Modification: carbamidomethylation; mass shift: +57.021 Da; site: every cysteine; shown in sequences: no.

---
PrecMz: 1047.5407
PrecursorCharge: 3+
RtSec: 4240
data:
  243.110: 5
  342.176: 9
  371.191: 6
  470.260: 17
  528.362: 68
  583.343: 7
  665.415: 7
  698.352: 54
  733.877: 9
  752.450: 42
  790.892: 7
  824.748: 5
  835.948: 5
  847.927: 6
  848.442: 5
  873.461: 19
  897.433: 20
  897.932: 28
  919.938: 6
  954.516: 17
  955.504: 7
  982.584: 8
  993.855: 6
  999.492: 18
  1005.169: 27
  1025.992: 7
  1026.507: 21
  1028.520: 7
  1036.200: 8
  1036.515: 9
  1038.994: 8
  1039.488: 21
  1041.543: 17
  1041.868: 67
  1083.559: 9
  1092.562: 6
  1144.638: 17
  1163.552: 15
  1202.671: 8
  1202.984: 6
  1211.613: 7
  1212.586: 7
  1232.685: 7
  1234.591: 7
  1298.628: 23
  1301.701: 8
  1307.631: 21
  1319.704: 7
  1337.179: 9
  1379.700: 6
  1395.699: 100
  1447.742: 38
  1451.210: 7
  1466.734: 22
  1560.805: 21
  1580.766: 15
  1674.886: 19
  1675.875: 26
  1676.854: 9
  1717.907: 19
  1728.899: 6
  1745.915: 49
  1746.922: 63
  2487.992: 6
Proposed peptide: GAIEVLIREYSSELNAPSQESDSHPRKK
Chance of being right: 0.99
Alternative assignments: nothing close
Modified residues: none
Error: +3.3 ppm
Matched intensity: 69%
Backbone bonds with an ion: 15 of 27
From protein: RNA-binding protein 25 (RBM25, P49756)
Location: 209-236
Ions assigned:
1395.70 y12
528.36 y4
1041.87 precursor-NH3³⁺
1746.92 b16 iso1
698.35 y12²⁺
1745.92 b16
752.45 y6
1447.74 b13
1675.88 y15-H2O
1298.63 y11
1466.73 y13
1560.81 b14
1717.91 a16
873.46 b16²⁺
1674.89 b15
1144.64 b10
1041.54 precursor-H2O³⁺
954.52 y8
470.26 b5
1580.77 y14
1676.85 y15-NH3
733.88 y13²⁺
1083.56 y9
790.89 y14²⁺
1211.61 y10
665.42 y5
583.34 b6
371.19 b4
1728.90 b16-NH3

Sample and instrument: Sample from Homo sapiens. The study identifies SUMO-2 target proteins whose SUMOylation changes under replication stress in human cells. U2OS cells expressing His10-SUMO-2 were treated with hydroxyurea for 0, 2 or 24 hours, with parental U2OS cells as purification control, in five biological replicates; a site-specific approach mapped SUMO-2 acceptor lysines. The sample: strain: U2OS; treatment: untreated; time: 0 h; extract: His10-SUMO-2 conjugate purification (denaturing). The protease used was trypsin. The method of fragmentation was HCD.